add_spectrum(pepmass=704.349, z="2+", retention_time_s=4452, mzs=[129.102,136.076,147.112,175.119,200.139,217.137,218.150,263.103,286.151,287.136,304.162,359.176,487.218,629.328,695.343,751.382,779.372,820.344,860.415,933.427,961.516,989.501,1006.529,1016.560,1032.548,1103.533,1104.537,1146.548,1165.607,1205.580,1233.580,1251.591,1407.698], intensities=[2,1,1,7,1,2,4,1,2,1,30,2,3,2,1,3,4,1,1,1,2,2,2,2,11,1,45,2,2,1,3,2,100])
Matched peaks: 175.119 = y1; 217.137 = a2; 286.151 = y2-H2O; 287.136 = y2-NH3; 304.162 = y2; 359.176 = b3; 629.328 = y5; 695.343 = precursor-H2O^2+; 751.382 = a7; 779.372 = b7; 820.344 = y7-NH3; 933.427 = y8-NH3; 961.516 = a9; 989.501 = b9; 1104.537 = b10; 1146.548 = y10-NH3; 1205.580 = a11; 1233.580 = b11; 1407.698 = precursor
Likeliest peptide: IMNVIGEPIDER + a sodium ion in place of a proton (+21.982 Da) (site open) (40%); alternatively another sequence or form (60%)
Neutral mass: 1406.683 Da

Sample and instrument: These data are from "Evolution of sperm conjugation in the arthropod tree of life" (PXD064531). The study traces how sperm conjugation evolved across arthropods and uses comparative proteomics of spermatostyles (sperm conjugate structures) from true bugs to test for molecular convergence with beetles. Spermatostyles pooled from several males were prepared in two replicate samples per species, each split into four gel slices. Recorded for this sample: organism: Cuerna striata; material: spermatostyles (pooled from several males); extract: SDS-PAGE gel slice, in-gel tryptic digest; fraction: gel slice 3. Proteins were subjected to digestion with trypsin. The mass spectrometer used for acquisition was Orbitrap Fusion Lumos.